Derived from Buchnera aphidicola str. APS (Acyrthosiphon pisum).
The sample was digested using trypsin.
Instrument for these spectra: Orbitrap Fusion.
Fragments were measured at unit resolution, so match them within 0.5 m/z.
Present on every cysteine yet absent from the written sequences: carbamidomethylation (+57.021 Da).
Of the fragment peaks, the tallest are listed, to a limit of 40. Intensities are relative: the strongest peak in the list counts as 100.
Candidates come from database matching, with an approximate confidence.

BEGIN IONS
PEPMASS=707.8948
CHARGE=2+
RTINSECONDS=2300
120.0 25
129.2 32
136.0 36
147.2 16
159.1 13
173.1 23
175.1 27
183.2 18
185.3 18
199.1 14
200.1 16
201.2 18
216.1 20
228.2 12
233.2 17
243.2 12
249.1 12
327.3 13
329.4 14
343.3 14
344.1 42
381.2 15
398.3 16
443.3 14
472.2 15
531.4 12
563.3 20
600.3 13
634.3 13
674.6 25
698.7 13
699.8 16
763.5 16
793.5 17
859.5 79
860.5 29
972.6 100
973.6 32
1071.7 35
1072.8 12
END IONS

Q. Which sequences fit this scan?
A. TNQVLGQAMLAIR
Certainty: 0.99
Other candidates: none close

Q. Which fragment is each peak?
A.
* 175.1 = y1
* 472.2 = y4
* 674.6 = y6
* 859.5 = y8
* 972.6 = y9
* 1071.7 = y10
* 600.3 = y11++
* 216.1 = b2
* 344.1 = b3
* 443.3 = b4
* 199.1 = b2-NH3
* 327.3 = b3-NH3
* 860.5 = y8 iso1
* 973.6 = y9 iso1
* 1072.8 = y10 iso1